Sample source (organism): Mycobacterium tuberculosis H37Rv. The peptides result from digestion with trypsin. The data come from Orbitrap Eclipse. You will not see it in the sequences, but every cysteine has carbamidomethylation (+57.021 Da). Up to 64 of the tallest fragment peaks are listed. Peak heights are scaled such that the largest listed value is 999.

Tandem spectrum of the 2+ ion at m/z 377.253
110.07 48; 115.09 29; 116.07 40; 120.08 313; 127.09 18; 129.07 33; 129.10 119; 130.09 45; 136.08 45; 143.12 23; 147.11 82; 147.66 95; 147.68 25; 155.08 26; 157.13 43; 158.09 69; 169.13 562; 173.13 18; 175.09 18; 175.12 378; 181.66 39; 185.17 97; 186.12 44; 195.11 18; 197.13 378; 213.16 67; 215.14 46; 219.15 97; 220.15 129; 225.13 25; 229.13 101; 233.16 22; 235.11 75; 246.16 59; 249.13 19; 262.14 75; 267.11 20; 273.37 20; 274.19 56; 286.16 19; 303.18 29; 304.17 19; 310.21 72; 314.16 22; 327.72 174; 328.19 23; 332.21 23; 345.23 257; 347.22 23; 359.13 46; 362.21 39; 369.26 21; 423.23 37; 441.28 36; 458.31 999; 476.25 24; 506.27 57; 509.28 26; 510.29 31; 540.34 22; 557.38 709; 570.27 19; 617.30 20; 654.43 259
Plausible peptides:
  VPVIVAR [99%]
Calculated monoisotopic mass: 752.4909 Da
Backbone bonds with an ion: 6 of 6
Protein: Universal stress protein Rv2005c (Rv2005c, P9WLN1)
Location: 287-293
Protein's organism: Mycobacterium tuberculosis
Fragment annotation:
110.07 48 <?>; 115.09 29 <?>; 116.07 40 <?>; 120.08 313 <?>; 127.09 18 <?>; 129.07 33 <?>; 129.10 119 <?>; 130.09 45 <?>; 136.08 45 <?>; 143.12 23 <?>; 147.11 82 <?>; 147.66 95 <?>; 147.68 25 <?>; 155.08 26 <?>; 157.13 43 <?>; 158.09 69 <y1-NH3>; 169.13 562 <a2>; 173.13 18 <?>; 175.09 18 <?>; 175.12 378 <y1>; 181.66 39 <?>; 185.17 97 <VI-CO internal>; 186.12 44 <?>; 195.11 18 <?>; 197.13 378 <b2>; 213.16 67 <VI internal>; 215.14 46 <?>; 219.15 97 <?>; 220.15 129 <?>; 225.13 25 <?>; 229.13 101 <y2-NH3>; 233.16 22 <?>; 235.11 75 <?>; 246.16 59 <y2>; 249.13 19 <?>; 262.14 75 <?>; 267.11 20 <?>; 273.37 20 <?>; 274.19 56 <?>; 286.16 19 <?>; 303.18 29 <?>; 304.17 19 <?>; 310.21 72 <PVI internal>; 314.16 22 <?>; 327.72 174 <y6 2+>; 328.19 23 <y3-NH3>; 332.21 23 <?>; 345.23 257 <y3>; 347.22 23 <?>; 359.13 46 <?>; 362.21 39 <?>; 369.26 21 <?>; 423.23 37 <?>; 441.28 36 <y4-NH3>; 458.31 999 <y4>; 476.25 24 <?>; 506.27 57 <?>; 509.28 26 <?>; 510.29 31 <?>; 540.34 22 <?>; 557.38 709 <y5>; 570.27 19 <?>; 617.30 20 <?>; 654.43 259 <y6>